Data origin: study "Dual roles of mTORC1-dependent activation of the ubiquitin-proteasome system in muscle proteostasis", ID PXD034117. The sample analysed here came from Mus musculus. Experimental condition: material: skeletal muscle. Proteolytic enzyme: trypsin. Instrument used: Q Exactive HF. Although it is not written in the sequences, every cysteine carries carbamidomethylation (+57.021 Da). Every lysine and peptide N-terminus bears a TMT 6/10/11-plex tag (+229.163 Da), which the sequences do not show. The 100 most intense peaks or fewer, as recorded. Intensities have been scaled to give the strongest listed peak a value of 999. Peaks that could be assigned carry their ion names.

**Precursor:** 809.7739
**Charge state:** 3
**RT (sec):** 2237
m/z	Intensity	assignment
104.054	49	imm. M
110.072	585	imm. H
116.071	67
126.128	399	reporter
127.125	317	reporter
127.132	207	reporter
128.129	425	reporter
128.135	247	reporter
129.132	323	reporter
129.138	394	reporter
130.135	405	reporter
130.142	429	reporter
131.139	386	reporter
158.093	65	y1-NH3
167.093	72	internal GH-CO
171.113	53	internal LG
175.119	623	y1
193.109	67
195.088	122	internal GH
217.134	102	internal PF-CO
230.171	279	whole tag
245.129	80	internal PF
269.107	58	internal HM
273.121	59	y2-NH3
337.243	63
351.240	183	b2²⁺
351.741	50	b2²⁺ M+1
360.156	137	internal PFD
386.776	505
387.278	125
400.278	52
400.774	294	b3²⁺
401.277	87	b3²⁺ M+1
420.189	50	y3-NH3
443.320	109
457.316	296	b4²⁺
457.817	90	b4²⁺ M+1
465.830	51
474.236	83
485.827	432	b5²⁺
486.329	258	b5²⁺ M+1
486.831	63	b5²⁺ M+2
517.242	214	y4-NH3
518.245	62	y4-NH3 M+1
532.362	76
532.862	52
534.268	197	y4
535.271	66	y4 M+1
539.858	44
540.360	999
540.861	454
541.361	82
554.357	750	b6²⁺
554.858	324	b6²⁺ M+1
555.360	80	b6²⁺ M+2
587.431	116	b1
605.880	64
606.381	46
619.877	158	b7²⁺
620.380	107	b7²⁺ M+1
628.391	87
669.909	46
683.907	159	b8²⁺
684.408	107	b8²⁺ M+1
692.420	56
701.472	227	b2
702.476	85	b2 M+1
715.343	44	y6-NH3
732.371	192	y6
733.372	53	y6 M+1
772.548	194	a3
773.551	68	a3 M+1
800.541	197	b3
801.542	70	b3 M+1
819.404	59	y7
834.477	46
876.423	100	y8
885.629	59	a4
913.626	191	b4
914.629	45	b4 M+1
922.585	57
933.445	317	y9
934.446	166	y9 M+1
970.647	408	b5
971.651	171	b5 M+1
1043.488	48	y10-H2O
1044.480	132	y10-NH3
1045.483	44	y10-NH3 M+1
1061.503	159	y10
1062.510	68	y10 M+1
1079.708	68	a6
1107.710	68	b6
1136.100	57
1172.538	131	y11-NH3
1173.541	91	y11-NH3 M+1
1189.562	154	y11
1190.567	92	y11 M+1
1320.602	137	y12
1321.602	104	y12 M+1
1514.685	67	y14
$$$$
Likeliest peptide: KNVLGHMQQGGSPTPFDR
How sure: confident
Formula: C100[13C]8H173N29[15N]2O30S; Error: +4.3 ppm; Matched intensity: 81%; Cleavages seen: 14 of 17; Protein: ATP-dependent 6-phosphofructokinase, muscle type (Pfkm, P47857); Residues: 656-673; Precursor neutral mass: 2426.300 Da; Order not fixed by the main ion series: P13-T14, P15-D17